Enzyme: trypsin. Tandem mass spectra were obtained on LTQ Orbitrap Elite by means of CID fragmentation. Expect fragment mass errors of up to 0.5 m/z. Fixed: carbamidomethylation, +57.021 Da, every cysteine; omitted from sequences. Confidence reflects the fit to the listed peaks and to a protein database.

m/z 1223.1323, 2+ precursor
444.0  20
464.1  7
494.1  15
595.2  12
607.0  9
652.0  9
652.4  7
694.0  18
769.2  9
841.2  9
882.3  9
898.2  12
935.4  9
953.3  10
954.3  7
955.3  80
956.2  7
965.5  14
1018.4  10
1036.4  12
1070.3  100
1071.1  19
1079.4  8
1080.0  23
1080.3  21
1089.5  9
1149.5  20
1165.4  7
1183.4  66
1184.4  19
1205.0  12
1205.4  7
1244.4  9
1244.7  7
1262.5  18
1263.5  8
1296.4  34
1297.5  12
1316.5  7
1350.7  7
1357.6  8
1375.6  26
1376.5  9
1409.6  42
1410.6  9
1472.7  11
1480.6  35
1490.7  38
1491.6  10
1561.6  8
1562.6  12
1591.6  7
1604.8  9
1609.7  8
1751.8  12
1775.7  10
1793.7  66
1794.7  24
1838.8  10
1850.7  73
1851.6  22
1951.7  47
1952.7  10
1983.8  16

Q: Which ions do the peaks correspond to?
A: 444.0 y4, 607.0 y5, 694.0 y6, 841.2 y7, 898.2 y8, 955.3 y9, 1070.3 y10, 1183.4 y11, 1296.4 y12, 1409.6 y13, 1480.6 y14, 1609.7 y15, 1793.7 y17, 1850.7 y18, 1951.7 y19, 1089.5 y21++, 494.1 b5, 595.2 b6, 652.4 b7, 965.5 b10, 1036.4 b11, 1149.5 b12, 1262.5 b13, 1375.6 b14, 1490.7 b15, 1604.8 b17, 1751.8 b18, 1838.8 b19, 1165.4 y11-H2O, 1591.6 y15-H2O, 1775.7 y17-H2O, 1018.4 b11-H2O, 1244.7 b13-H2O, 1357.6 b14-H2O, 1472.7 b15-H2O, 1983.8 b20-H2O, 956.2 y9 M+1, 1071.1 y10 M+1, 1184.4 y11 M+1, 1263.5 b13 M+1, 1297.5 y12 M+1, 1376.5 b14 M+1, 1410.6 y13 M+1, 1491.6 b15 M+1, 1794.7 y17 M+1, 1851.6 y18 M+1, 1952.7 y19 M+1

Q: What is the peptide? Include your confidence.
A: APVLLTGPSEALLIDGGFSYPDGR [0.99]

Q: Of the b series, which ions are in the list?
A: b5, b6, b7, b10, b11, b12, b13, b14, b15, b17, b18 and b19.